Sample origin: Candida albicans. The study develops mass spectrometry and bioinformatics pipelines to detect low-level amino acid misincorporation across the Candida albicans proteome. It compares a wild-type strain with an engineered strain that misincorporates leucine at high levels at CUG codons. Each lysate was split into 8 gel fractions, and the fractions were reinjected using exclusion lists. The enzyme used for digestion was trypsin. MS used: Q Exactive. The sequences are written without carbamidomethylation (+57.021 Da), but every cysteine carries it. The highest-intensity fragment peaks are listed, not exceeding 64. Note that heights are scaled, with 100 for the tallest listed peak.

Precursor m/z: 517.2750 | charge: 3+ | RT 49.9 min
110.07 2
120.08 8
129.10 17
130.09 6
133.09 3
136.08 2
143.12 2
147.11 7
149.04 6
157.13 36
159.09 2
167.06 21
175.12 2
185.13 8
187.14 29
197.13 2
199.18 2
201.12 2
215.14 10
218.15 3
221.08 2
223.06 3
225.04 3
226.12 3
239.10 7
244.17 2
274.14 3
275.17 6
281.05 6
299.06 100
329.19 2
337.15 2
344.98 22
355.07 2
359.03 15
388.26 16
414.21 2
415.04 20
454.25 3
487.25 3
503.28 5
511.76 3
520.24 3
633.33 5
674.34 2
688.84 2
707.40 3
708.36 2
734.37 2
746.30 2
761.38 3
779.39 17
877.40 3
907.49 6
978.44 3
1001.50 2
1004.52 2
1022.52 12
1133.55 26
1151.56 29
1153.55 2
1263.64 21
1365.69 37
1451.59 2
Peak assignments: 120.08 imm. F; 129.10 y1-H2O; 130.09 y1-NH3; 147.11 y1; 157.13 a2; 185.13 b2; 187.14 int(IT-CO); 197.13 int(IT-H2O); 201.12 y2-NH3; 215.14 int(IT); 218.15 y2; 275.17 y3; 388.26 y4; 454.25 y8^2; 503.28 y5; 511.76 y9^2; 520.24 int(EDKF); 674.34 y12-H2O^2; 761.38 y7-H2O; 779.39 y7; 907.49 y8; 1022.52 y9; 1133.55 y10-H2O; 1151.56 y10; 1365.69 y12
Call: AITLEDKFEDLGAK
Chance of being right: 0.99
Elemental formula: C69H112N16O24
Error: -0.2 ppm
Bonds covered: 10 of 13
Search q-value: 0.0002
Source protein: Heat shock protein 60, mitochondrial (HSP60, O74261)
Protein positions: 75-88
Observed mass: 1548.803 Da
Order not shown by the fragments: A1-I2, T3-L4, F8-E9